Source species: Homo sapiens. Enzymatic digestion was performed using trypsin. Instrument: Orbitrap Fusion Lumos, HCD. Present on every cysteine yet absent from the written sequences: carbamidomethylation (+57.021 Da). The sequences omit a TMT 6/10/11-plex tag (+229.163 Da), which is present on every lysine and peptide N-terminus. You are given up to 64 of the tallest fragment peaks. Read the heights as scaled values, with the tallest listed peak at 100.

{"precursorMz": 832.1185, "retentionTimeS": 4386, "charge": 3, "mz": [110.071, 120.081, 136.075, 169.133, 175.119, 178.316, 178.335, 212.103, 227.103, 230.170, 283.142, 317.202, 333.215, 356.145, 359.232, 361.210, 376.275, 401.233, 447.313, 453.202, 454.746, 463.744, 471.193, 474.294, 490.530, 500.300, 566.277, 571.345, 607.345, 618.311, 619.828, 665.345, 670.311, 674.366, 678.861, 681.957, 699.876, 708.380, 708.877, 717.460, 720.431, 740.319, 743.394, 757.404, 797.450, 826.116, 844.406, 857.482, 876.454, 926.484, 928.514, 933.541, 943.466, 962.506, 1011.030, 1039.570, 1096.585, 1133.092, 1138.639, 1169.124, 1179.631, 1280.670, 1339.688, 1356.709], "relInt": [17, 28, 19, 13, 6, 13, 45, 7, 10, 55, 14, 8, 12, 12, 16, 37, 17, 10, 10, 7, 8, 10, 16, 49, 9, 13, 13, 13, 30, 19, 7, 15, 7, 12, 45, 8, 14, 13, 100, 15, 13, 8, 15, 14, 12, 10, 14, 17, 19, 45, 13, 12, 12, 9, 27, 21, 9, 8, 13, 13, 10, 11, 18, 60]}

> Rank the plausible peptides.
MLPPEELVPYYTDAKNR
Confidence in the match: confident

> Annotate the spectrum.
- 175.12: y1
- 717.46: y4
- 359.23: y4^2
- 933.54: y6
- 1096.59: y7
- 1356.71: y9
- 678.86: y9^2
- 962.51: y14^2
- 1011.03: y15^2
- 361.21: b1
- 474.29: b2
- 571.35: b3
- 797.45: b5
- 926.48: b6
- 1039.57: b7
- 1138.64: b8
- 1339.69: y9-17
- 333.22: a1
- 826.12: prec-18^3
- 356.15: internal PEE
- 136.08: immonium Y
- 230.17: whole tag

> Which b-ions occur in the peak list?
b1, b2, b3, b5, b6, b7 and b8.

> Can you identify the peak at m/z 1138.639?
The ion b8 gives the peak at m/z 1138.639; it corresponds to the first 8 residues (MLPPEELV), charge 1+.

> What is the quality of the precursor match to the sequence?
Since the calculated m/z is 832.1187, the error works out to -0.3 ppm.